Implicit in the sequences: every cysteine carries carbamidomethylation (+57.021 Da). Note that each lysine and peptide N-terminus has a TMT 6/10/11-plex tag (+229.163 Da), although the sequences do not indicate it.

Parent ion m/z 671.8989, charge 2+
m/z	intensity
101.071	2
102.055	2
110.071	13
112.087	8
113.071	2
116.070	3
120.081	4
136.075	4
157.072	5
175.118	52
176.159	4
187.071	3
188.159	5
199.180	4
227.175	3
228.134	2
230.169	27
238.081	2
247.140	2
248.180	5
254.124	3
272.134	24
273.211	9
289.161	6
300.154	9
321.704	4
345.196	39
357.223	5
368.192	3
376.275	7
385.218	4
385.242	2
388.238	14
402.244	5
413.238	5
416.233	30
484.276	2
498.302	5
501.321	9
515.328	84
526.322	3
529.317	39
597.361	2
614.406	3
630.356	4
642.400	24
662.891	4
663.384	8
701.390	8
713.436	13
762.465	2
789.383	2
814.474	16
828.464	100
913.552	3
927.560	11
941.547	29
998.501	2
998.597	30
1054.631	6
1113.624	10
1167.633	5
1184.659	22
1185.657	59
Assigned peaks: {"y1 +R": 175.118, "y2 +N": 289.161, "y3 +I": 402.244, "y4 +L": 515.328, "y5 +D": 630.356, "y6 +A": 701.390, "y7 +L": 814.474, "y8 +I": 927.560, "y9 +A": 998.597, "b1 +D": 345.196, "b2 +A": 416.233, "b3 +I": 529.317, "b4 +L": 642.400, "b5 +A": 713.436, "b6 +D": 828.464, "b7 +L": 941.547, "b8 +I": 1054.631, "y2-NH3": 272.134, "y3-NH3": 385.218, "y4-NH3": 498.302, "a2": 388.238, "a3": 501.321, "a4": 614.406, "a7": 913.552, "prec-H2O²⁺": 662.891, "prec-NH3²⁺": 663.384, "internal AD": 187.071, "internal IL-CO": 199.180, "internal IL": 227.175, "internal IN": 228.134, "internal LAD": 300.154, "internal ILAD": 413.238, "imm R-NH3": 112.087, "whole tag": 230.169}
Rank 1: DAILADLINR
Est. probability: 99%
Modified residues: only the fixed ones
Chemical formula: C56[13C]4H104N15[15N]O18
Monoisotopic mass: 1341.7819 Da
Precursor mass error: +1.0 ppm
Intensity explained: 76%
Cleavages seen: 9 of 9

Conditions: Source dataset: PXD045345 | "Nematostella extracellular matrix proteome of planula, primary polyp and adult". Sample: Nematostella vectensis. The sample: material: decellularized mesoglea (extracellular matrix). The protease used was trypsin. The spectra were recorded on Q Exactive.